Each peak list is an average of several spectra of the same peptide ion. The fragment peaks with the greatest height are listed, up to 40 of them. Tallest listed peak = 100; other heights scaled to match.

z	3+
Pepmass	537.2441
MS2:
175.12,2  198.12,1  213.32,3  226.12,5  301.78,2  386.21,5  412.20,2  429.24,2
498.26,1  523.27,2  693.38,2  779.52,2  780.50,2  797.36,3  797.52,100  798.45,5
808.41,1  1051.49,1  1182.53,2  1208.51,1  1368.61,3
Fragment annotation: 175.12 -> y1+ +R; 386.21 -> y3+ +PN; 523.27 -> y4+ +H; 693.38 -> y6+ +GI; 808.41 -> y7+ +D; 1051.49 -> y9+ +QD; 226.12 -> b2+ +PQ; 412.20 -> b3+ +W; 198.12 -> a2+
Proposed peptides: {"PQWM[+15.9949]QDDGIHPNR": "fairly high"}
Modifications: oxidation on M4 | Bonds covered: 8 of 12 | From protein: Thioesterase 1/protease 1/lysophospholipase L1 (tesA, P0ADA1) | Location: 174-186

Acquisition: In terms of species, the sample is from Escherichia coli. Dissociation method: HCD.